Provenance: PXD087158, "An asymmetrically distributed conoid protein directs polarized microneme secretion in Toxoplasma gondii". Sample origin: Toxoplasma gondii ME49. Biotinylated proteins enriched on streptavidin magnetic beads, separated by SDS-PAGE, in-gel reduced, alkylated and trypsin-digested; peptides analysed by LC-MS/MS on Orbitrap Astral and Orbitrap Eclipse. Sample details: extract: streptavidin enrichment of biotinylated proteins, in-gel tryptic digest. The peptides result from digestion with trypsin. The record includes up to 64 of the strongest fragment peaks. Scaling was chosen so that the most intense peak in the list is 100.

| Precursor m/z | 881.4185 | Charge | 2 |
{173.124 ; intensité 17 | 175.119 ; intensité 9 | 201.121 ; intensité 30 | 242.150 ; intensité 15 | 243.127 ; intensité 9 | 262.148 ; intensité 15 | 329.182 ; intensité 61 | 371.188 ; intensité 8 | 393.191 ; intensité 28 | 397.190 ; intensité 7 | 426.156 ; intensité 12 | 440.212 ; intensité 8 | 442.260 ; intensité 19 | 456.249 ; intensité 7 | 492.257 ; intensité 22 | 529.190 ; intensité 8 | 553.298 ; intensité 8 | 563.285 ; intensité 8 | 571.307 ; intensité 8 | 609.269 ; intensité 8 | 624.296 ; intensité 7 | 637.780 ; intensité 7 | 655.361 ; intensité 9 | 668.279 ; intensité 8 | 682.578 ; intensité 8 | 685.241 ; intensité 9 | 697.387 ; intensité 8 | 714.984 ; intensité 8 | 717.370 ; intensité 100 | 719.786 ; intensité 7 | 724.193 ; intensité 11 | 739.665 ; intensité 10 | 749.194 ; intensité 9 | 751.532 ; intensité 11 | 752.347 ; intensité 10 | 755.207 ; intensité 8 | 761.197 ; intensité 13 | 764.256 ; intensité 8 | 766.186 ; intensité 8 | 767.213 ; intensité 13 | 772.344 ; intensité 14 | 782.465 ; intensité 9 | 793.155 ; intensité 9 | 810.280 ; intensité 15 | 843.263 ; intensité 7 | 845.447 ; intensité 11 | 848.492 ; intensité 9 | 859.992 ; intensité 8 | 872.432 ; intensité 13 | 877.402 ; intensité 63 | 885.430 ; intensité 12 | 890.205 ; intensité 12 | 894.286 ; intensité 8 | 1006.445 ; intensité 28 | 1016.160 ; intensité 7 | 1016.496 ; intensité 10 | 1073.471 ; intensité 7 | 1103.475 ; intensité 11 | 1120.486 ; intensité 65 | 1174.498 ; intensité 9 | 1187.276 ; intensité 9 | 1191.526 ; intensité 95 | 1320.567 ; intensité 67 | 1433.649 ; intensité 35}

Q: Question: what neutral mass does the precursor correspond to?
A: 1760.822 Da, found by subtracting 1.00728 from the m/z and multiplying the difference by 2.

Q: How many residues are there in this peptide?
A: 16 amino acid residues.

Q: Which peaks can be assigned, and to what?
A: [(175.119, "y1"), (262.148, "y2"), (393.191, "y3"), (492.257, "y4"), (717.370, "y7"), (877.402, "y8"), (1006.445, "y9"), (1120.486, "y10"), (1191.526, "y11"), (1320.567, "y12"), (1433.649, "y13"), (201.121, "b2"), (329.182, "b3"), (571.307, "b5"), (885.430, "b8"), (1174.498, "y11-NH3"), (772.344, "y14-H2O^2"), (553.298, "b5-H2O"), (242.150, "int LQ")]

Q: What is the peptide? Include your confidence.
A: SLQLEANEC[+57.0215]PGAVMSR (firm, 99%)

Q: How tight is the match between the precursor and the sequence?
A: The computed m/z is 881.4166; the error is therefore +2.2 ppm.

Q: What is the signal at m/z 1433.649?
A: m/z 1433.649 is identified as y13, representing the last 13 residues (LEANECPGAVMSR), charge 1+.

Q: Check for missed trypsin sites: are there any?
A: None present.

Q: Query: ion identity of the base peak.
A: The peak at m/z 717.370 is the ion y7, which here means the last 7 residues (PGAVMSR), charge 1+.